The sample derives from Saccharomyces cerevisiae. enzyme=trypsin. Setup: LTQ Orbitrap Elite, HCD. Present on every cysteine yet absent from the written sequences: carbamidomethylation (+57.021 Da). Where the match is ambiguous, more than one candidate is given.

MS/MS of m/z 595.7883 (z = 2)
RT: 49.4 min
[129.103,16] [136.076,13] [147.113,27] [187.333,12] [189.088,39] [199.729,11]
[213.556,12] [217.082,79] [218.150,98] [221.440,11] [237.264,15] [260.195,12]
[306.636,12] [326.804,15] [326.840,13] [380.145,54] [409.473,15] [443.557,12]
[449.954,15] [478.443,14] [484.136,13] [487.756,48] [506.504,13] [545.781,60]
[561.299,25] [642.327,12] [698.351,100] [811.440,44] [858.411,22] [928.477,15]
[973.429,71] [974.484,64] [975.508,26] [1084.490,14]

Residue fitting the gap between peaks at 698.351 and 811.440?
It works out to 113.089, which fits leucine or isoleucine (L/I) (residue mass 113.084).

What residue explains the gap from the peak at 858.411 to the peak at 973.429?
Between the peaks lies a gap of 115.018, matching aspartate (D), for which the residue mass is 115.027.

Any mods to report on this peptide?
Yes, report succinylation on K6.

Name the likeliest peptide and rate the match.
1) SEYLHK(+100.02)DAK (confidence 0.90)

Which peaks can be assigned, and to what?
129.103 y1-H2O; 136.076 immonium Y; 147.113 y1; 189.088 a2; 217.082 b2; 218.150 y2; 380.145 b3; 487.756 y7++; 561.299 y4; 642.327 internal-YLHK(+100.02); 698.351 y5; 811.440 y6; 858.411 b6; 973.429 b7; 974.484 y7

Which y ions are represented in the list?
y1, y2, y4, y5, y6 and y7.

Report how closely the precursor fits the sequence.
Referenced to the computed m/z of 595.7880, the error is +0.4 ppm.

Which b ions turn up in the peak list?
b2, b3, b6 and b7.